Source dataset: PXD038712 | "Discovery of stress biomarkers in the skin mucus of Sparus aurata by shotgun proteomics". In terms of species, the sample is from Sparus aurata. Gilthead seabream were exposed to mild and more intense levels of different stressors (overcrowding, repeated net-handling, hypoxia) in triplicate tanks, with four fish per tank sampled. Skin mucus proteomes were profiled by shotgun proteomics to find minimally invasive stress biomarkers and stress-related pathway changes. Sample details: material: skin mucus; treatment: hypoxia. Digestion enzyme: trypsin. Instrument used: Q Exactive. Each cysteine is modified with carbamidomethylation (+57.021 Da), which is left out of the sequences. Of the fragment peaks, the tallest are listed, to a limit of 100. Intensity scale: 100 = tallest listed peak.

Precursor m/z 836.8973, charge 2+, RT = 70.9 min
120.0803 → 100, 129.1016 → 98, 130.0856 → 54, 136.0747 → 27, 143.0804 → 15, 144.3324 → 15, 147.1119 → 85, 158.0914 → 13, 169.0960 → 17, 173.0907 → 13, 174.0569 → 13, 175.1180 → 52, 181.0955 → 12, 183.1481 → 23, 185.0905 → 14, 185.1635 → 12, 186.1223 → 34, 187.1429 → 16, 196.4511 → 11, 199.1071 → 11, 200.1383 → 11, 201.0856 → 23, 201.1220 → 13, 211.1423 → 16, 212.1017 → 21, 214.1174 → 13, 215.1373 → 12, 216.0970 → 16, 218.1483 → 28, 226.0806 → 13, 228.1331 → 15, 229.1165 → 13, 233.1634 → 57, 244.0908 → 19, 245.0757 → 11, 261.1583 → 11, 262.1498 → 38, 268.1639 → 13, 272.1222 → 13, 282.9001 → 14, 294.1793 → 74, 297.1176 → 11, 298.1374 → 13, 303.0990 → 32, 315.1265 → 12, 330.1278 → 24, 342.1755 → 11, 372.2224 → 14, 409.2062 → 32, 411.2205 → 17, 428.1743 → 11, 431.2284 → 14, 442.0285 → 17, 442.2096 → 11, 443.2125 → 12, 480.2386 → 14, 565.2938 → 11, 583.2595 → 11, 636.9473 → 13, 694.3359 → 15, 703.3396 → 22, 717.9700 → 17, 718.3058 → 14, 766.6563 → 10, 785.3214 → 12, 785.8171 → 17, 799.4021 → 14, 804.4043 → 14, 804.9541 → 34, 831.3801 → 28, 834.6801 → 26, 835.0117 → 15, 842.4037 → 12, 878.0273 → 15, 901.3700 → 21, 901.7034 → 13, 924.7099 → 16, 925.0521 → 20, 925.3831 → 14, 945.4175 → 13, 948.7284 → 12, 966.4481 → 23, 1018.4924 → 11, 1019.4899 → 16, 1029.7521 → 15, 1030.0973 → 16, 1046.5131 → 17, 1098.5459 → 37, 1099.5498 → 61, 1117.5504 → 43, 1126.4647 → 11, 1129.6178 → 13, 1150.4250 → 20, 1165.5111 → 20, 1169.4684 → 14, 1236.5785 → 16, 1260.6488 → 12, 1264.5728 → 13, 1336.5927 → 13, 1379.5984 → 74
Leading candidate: SERTELDNYGVDFK, 99%
Modifications: none | Formula: C72H109N19O27 | Calculated monoisotopic mass: 1671.7740 Da | Precursor mass error: +3.6 ppm | Intensity explained: 31% | Organism: Sparus aurata | Residues the ladder does not order: S1-D7
Peak assignments:
  120.0803 F immonium
  129.1016 y1-H2O
  130.0856 y1-NH3
  136.0747 Y immonium
  147.1119 y1
  272.1222 GVD internal
  294.1793 y2
  409.2062 y3
  565.2938 y5
  583.2595 b10++
  831.3801 b7
  842.4037 y7
  945.4175 b8
  1165.5111 b10
  1236.5785 a11
  1264.5728 b11
  1379.5984 b12